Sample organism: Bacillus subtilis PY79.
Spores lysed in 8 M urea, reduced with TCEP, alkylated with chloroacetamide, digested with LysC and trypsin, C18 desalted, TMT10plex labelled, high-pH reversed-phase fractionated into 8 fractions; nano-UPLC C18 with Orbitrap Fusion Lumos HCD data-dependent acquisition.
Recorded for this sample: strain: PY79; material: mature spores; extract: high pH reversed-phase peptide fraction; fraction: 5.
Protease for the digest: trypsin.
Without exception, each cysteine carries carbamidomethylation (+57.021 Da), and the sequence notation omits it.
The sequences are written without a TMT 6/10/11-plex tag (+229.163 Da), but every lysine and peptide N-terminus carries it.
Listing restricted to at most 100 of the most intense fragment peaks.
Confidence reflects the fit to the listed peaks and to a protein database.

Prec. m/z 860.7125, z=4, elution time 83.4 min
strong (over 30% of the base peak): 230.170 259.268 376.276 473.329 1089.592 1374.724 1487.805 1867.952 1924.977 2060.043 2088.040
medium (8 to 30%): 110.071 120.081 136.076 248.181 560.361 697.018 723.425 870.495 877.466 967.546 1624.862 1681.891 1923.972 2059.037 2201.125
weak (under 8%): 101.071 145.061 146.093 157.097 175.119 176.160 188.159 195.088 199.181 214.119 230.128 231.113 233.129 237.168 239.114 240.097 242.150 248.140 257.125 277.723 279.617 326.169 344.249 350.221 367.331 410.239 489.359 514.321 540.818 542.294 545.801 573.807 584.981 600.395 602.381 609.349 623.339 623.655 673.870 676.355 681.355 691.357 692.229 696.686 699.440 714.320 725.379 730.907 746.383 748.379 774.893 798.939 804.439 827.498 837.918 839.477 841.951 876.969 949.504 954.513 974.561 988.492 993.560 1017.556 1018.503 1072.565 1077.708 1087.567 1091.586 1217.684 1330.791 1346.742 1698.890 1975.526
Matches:
1. RAIEAGFDGVEIHGAN(deam)GYLIQQFYSPK, 0.85
2. RAIEAGFDGVEIHGANGYLIQQFYSPK with an M+1 precursor, 0.10
Chemical formula: C152[13C]8H241N37[15N]2O45 | Calculated monoisotopic mass: 3438.7978 Da | Species: Bacillus subtilis | Neutral mass: 3438.821 Da | Stretches of unproven order: R1-E4, A5-G6, I20-Q22
Peak annotations (best match):
- y2, 473.329
- b11, 1374.724
- b8, 1089.592
- b18, 2088.040
- b16, 1867.952
- b12, 1487.805
- a18, 2060.043
- b17, 1924.977
- y1, 376.276
- cleaved tag, 230.170
- b14, 1681.891
- y3, 560.361
- y4, 723.425
- imm(H), 110.071
- b13, 1624.862
- imm(Y), 136.076
- y5, 870.495
- imm(F), 120.081
- b19, 2201.125
- b18+++ 13C, 697.018
- b15++ 13C, 877.466
- IQ internal, 242.150
- b9++, 573.807
- imm(Q), 101.071
- b18+++, 696.686
- b15++, 876.969
- b4, 699.440
- b7, 974.561
- b10++, 623.339
- y2++, 237.168
- b15+++, 584.981
- QQ internal, 257.125
- HG internal, 195.088
- b8-NH3, 1072.565
- b13+++, 542.294
- b6, 827.498
- GV internal, 157.097
- b4++, 350.221